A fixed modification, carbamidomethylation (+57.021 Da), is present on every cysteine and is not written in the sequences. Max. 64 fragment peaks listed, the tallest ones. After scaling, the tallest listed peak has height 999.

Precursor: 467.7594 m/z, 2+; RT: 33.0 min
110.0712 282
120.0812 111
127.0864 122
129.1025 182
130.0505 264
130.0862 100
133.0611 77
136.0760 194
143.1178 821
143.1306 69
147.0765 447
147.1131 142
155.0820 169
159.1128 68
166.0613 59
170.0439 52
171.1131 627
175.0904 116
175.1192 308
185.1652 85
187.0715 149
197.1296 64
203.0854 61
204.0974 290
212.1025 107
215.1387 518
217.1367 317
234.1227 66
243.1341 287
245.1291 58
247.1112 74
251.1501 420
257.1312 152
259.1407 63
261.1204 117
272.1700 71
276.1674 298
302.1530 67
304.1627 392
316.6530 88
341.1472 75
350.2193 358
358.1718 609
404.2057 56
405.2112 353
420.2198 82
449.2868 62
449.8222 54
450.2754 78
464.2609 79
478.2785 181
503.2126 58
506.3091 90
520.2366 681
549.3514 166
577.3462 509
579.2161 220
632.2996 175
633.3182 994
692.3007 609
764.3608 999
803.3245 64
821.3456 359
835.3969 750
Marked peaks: y1 = 147.0765 | y2 = 204.0974 | y3 = 261.1204 | y4 = 358.1718 | b2 = 251.1501 | b3 = 350.2193 | b4 = 449.2868 | b5 = 506.3091 | b6 = 577.3462 | y1-NH3 = 130.0505 | y2-NH3 = 187.0715 | y4-NH3 = 341.1472 | a6 = 549.3514 | int PGG = 212.1025 | immonium H = 110.0712
Possible identities:
* LHVVGAPGGQ, probability 0.99
Mods: none
Error: +1.1 ppm
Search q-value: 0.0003
Species: Homo sapiens
Measured neutral mass: 933.504 Da
Peptide ends: one end was not made by the enzyme
Order not shown by the fragments: L1-H2

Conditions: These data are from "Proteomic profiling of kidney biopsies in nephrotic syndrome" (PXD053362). Source species: Homo sapiens. Sample conditions: material: laser-microdissected kidney biopsy tissue (FFPE); clinical group: idiopathic nephrotic syndrome. The protease used was trypsin. Data were collected with HCD fragmentation on Orbitrap Exploris 480.